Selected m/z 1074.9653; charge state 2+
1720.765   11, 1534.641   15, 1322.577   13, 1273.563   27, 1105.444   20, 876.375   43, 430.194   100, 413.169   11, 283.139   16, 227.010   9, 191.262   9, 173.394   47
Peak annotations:
- 430.194: y4+
- 876.375: y8+
- 1273.563: b12+
- 283.139: internal PGQ
- 1534.641: y14+
- 413.169: y4-NH3+
Best hit: LDIASDPDPADYPYGEPGQE
Certainty: 60%
Alternatives: something unlisted [40%]

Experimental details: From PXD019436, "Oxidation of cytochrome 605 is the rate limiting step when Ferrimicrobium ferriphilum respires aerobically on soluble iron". The sample under study is from Ferrimicrobium acidiphilum DSM 19497. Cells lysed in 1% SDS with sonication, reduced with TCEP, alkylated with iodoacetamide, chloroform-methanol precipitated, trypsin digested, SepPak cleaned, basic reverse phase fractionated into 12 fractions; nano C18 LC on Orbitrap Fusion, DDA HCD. Enzyme used for proteolysis: trypsin. The instrument in this experiment was Orbitrap Fusion; ions were fragmented by HCD.